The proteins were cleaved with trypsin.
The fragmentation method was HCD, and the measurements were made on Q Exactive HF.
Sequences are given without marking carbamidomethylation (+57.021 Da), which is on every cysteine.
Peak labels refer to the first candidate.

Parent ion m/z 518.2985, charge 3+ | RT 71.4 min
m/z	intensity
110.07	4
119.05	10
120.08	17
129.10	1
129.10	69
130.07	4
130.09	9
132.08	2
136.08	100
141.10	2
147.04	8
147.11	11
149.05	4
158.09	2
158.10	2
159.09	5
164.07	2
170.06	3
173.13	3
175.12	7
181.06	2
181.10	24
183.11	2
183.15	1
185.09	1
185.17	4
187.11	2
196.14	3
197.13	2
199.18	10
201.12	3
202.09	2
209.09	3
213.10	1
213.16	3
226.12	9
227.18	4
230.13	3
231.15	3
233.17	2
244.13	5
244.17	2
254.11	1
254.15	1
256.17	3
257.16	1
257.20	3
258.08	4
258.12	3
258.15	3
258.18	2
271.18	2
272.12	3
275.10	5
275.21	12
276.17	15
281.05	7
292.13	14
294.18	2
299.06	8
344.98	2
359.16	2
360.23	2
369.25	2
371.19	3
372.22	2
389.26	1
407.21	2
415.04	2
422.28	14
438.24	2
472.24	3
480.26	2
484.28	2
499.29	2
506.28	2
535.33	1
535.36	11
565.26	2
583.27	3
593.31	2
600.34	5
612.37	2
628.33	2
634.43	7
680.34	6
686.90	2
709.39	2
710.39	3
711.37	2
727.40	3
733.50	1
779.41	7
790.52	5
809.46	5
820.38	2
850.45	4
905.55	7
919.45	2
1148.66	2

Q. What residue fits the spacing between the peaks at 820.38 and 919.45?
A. They sit 99.07 apart, and that matches valine (V) (residue mass 99.07).

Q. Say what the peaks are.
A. 147.11 -> y1+ | 275.21 -> y2+ | 422.28 -> y3+ | 535.36 -> y4+ | 634.43 -> y5+ | 733.50 -> y6+ | 790.52 -> y7+ | 905.55 -> y8+ | 1148.66 -> y10+ | 292.13 -> b2+ | 820.38 -> b7+ | 919.45 -> b8+ | 129.10 -> y1-H2O+ | 130.09 -> y1-NH3+ | 257.20 -> y2-H2O+ | 258.18 -> y2-NH3+ | 686.90 -> y12-NH3++ | 275.10 -> b2-NH3+ | 256.17 -> int. GVV | 272.12 -> int. DGV | 359.16 -> int. DKD | 360.23 -> int. VLF | 369.25 -> int. GVVL | 371.19 -> int. DGVV | 389.26 -> int. LFK | 472.24 -> int. LDKD | 120.08 -> imm. F | 136.08 -> imm. Y

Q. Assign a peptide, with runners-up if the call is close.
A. YQLDKDGVVLFKK
How sure: 99%
Probably co-isolated: WAVSSVMTR (2+), giving 175.12 -> y1+ | 258.12 -> b2+ | 407.21 -> y3+ | 506.28 -> y4+ | 593.31 -> y5+ | 680.34 -> y6+ | 779.41 -> y7+ | 850.45 -> y8+